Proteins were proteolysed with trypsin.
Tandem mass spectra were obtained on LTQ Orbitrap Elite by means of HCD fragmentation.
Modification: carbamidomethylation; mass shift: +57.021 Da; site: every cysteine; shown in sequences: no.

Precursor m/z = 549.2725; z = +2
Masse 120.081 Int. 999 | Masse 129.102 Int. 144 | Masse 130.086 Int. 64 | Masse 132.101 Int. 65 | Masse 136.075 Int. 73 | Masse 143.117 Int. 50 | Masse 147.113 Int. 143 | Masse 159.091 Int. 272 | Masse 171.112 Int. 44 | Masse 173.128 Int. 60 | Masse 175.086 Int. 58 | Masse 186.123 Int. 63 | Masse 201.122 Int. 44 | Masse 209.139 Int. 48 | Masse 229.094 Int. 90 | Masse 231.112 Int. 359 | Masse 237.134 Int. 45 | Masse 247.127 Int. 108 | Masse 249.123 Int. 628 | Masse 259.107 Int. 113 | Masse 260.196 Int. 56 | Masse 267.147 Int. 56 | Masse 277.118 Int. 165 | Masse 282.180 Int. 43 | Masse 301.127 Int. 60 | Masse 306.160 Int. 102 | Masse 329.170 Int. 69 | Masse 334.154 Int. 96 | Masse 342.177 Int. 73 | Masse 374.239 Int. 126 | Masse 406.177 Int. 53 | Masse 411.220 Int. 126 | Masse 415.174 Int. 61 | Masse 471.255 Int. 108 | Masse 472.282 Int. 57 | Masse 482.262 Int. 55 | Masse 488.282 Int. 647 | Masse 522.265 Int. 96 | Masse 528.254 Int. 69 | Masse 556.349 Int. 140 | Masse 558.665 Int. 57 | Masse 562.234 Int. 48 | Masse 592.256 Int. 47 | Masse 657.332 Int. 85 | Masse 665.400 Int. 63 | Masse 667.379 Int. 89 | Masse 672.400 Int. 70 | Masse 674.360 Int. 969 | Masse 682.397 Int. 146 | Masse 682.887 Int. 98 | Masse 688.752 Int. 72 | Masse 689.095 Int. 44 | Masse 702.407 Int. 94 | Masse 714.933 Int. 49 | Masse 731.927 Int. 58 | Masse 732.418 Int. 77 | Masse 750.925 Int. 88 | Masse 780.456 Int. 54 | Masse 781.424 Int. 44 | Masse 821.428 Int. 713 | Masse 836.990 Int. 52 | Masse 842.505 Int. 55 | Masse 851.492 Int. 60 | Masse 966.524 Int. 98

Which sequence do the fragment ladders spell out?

Precursor: m/z 549.2725; charge: 2+; neutral mass: 1096.530 Da.

Reading from the C-terminal end, the y series starts at water plus a proton (19.018):
y1 147.113: +128.095 = K
y2 260.196: +113.083 = L/I
y3 374.239: +114.043 = N
y4 488.282: +114.043 = N
y5 674.360: +186.078 = W
y6 821.428: +147.068 = F
Intact peptide (MH+) less the final y ion: 276.11 = maybe E + F; order not shown

The steps fix (276.11 Da)FWNNLK, where a mass stands for residues that they leave open. Mass does not tell L from I, so L stands for either.

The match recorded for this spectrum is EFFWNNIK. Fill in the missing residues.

276.11: EF, 276.111 by calculation
The whole peptide comes to 1096.534 Da, against 1096.530 measured.

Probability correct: 0.99
Fragment assignments:
| m/z | ion |
|---|---|
| 120.081 | F immonium |
| 674.360 | y5 |
| 821.428 | y6 |
| 488.282 | y4 |
| 249.123 | a2 |
| 159.091 | W immonium |
| 277.118 | b2 |
| 129.102 | y1-H2O |
| 147.113 | y1 |
| 411.220 | y6++ |
| 374.239 | y3 |
| 259.107 | b2-H2O |
| 471.255 | y4-NH3 |
| 306.160 | internal-FW-CO |
| 334.154 | internal-FW |
| 229.094 | internal-NN |
| 657.332 | y5-NH3 |
| 342.177 | internal-NNI |
| 329.170 | y5-NH3++ |
| 528.254 | internal-WNNI |
| 130.086 | y1-NH3 |
| 415.174 | internal-WNN |
| 301.127 | internal-WN |
| 260.196 | y2 |
| 406.177 | b3-H2O |
| 592.256 | b4-H2O |